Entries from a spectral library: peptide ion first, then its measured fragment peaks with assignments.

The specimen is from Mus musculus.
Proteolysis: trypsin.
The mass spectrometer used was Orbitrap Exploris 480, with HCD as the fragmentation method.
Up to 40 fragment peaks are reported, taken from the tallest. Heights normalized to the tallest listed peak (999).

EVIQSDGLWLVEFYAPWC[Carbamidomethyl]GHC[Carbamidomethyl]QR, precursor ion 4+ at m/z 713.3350
120.081[178] [imm F];130.065[179];136.076[559] [imm Y];
159.092[603] [imm W];185.165[88];201.124[232] [a_2];
229.118[262] [b_2];242.151[90] [IQ internal];277.118[122] [EF internal];
311.139[99] [FY internal];373.210[202];440.182[85] [EFY internal];
502.208[95] [y_7(2+)];550.730[999] [y_8(2+)];586.245[403] [y_9(2+)];
598.318[171];657.287[157] [y_5];667.779[200] [y_10(2+)];
685.332[141];707.657[101];741.313[328] [y_11(2+)];
796.831[112] [y_12-H2O(2+)];805.835[350] [y_12(2+)];817.318[208] [y_6];
840.422[107];842.424[241] [b_8];843.439[130];
855.370[187] [y_13(2+)];894.396[87];902.907[231] [y_14-H2O(2+)];
912.408[88];959.456[95];971.460[205];
987.956[222];1003.394[112] [y_7];1028.504[256] [b_9];
1100.453[876] [y_8];1141.590[105] [b_10];1170.562[154];
1171.494[226] [y_9]
Confidence: firm, 99%

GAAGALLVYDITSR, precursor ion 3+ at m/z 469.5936
120.081[255];129.066[324] [b_2];136.076[915] [imm Y];
155.081[89];175.119[204] [y_1];186.087[82];
200.103[102] [b_3];215.138[70] [IT internal];235.146[77];
242.152[140] [GAL internal];243.108[119];245.128[65] [y_2-NH3];
262.152[114] [y_2];279.098[111] [YD internal];313.188[129] [AGAL internal];
328.162[117] [b_5];339.165[141];355.236[69] [GALL internal];
356.194[171];363.199[400] [y_3];370.209[74];
377.687[72] [y_6(2+)];396.227[115];413.251[119] [a_6];
424.256[85];441.240[290] [b_6];476.284[714] [y_4];
477.281[103];509.324[74];526.337[119] [a_7];
536.324[131] [b_7-H2O];554.331[202] [b_7];591.311[770] [y_5];
754.374[999] [y_6];756.369[104];774.764[69];
853.435[344] [y_7];966.523[133] [y_8];967.504[72];
1328.988[70]
Confidence: firm, 99%